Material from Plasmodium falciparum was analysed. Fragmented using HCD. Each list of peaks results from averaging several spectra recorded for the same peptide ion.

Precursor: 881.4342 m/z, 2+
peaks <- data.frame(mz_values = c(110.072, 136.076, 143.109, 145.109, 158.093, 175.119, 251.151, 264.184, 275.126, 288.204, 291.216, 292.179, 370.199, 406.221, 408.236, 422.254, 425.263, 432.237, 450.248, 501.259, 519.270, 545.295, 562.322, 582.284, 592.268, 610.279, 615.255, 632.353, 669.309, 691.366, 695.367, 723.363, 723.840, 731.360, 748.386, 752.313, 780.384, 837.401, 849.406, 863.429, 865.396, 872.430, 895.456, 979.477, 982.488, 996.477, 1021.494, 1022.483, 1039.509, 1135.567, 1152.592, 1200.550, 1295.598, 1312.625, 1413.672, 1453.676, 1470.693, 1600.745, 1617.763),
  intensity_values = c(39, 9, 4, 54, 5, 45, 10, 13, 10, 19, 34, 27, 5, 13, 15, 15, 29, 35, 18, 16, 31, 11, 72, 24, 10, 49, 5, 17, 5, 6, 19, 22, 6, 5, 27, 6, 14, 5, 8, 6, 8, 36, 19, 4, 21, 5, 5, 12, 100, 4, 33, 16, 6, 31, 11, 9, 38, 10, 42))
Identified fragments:
- 175.12: y1 +R
- 288.20: y2 +L
- 425.26: y3 +H
- 562.32: y4 +H
- 691.37: y5 +E
- 748.39: y6 +G
- 895.46: y7 +F
- 982.49: y8 +S
- 1039.51: y9 +G
- 1152.59: y10 +I
- 1312.63: y11 +C[Carbamidomethyl]
- 1413.67: y12 +T
- 1470.69: y13 +G
- 292.18: b1 +[iTRAQ4plex]-F
- 450.25: b3 +GT
- 610.28: b4 +C[Carbamidomethyl]
- 723.36: b5 +I
- 780.38: b6 +G
- 1200.55: b10
- 669.31: b11 2+ +H
- 158.09: y1-NH3
- 408.24: y3-NH3
- 545.30: y4-NH3
- 731.36: y6-NH3
- 1021.49: y9-H2O
- 1022.48: y9-NH3
- 1135.57: y10-NH3
- 1295.60: y11-NH3
- 1453.68: y13-NH3
- 432.24: b3-H2O
- 592.27: b4-H2O
- 849.41: b7-H2O
- 996.48: b8-H2O
- 264.18: a1
- 422.25: a3
- 582.28: a4
- 695.37: a5
- 872.43: prec-H2O 2+
- 251.15: int HL
- 275.13: int HH
- 110.07: immonium H
- 145.11: cleaved tag
Sequence: [iTRAQ4plex]-FGTC[Carbamidomethyl]IGSFGEHHLR
Conf.: near certain
PTMs: an iTRAQ 4-plex tag on the N-terminus and carbamidomethylation on C4
Molecular formula: C75[13C]3H116N23[15N]O21S
Share of listed intensity explained: 81%
Order taken from the database: none